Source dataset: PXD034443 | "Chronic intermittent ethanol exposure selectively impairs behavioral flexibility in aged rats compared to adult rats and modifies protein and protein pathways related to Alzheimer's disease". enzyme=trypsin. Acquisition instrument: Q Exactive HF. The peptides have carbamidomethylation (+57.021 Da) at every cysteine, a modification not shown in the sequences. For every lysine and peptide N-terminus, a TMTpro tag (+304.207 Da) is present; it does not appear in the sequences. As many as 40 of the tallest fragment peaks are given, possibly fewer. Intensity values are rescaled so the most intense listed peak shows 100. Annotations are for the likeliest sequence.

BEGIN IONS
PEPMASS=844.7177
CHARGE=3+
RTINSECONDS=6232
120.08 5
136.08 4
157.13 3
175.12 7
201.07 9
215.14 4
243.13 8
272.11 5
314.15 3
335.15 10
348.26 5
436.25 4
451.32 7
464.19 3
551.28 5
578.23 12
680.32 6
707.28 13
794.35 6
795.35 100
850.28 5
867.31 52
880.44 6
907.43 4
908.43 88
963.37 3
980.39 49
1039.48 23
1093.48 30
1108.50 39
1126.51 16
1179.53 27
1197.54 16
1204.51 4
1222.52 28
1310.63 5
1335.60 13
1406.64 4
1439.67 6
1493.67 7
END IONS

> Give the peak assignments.
m/z 175.12: y1
m/z 215.14: internal LE-28
m/z 243.13: internal LE
m/z 335.15: y2
m/z 436.25: b1
m/z 464.19: y3
m/z 551.28: b2
m/z 578.23: y4
m/z 680.32: b3
m/z 707.28: y5
m/z 795.35: b4
m/z 850.28: y6-17
m/z 867.31: y6
m/z 880.44: a5
m/z 908.43: b5
m/z 963.37: y7-17
m/z 980.39: y7
m/z 1039.48: b6
m/z 1093.48: y8
m/z 1108.50: b7-18
m/z 1126.51: b7
m/z 1179.53: b8-18
m/z 1197.54: b8
m/z 1204.51: y9-18
m/z 1222.52: y9
m/z 1310.63: b9
m/z 1335.60: y10
m/z 1406.64: y11
m/z 1439.67: b10
m/z 1493.67: y12

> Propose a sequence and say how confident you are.
MDEDIMSALEILCENECR (confident, 99%)

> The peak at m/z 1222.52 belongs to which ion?
m/z 1222.52 represents y9, namely the last 9 residues (EILCENECR), charge 1+.

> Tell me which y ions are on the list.
y1, y2, y3, y4, y5, y6, y7, y8, y9, y10, y11 and y12.

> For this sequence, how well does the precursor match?
Referenced to the computed m/z of 844.7185, the error is -0.9 ppm.